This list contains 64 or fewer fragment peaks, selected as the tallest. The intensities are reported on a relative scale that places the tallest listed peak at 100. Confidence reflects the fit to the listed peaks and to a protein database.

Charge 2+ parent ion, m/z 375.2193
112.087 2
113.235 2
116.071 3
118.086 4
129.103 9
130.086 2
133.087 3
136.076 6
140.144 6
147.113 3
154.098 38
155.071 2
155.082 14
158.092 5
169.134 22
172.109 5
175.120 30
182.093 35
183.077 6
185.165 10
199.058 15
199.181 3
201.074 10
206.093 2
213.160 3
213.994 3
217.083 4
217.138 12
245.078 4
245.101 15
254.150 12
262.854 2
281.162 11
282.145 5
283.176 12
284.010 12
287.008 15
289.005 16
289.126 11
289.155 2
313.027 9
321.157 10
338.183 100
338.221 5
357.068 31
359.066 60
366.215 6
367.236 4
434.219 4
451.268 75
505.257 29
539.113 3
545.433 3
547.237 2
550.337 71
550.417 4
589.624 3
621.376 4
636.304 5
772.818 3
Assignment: QAVIYR - 0.99
PTMs: none
Explained intensity: 47%
Cleavages seen: 5 of 5
Protein's organism: Homo sapiens
Measured neutral mass: 748.424 Da
Order not shown by the fragments: none
Ions assigned:
338.183,y2+
451.268,y3+
550.337,y4+
182.093,b2-H2O+
175.120,y1+
281.162,b3-H2O+
321.157,y2-NH3+
185.165,int. VI-CO
136.076,imm(Y)
366.215,prec-H2O++
183.077,b2-NH3+
172.109,a2+
282.145,b3-NH3+
158.092,y1-NH3+
621.376,y5+
213.160,int. VI
112.087,imm(R-NH3)

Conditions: The analysed material came from Homo sapiens. The sample was digested using trypsin. Fragmentation mode: HCD.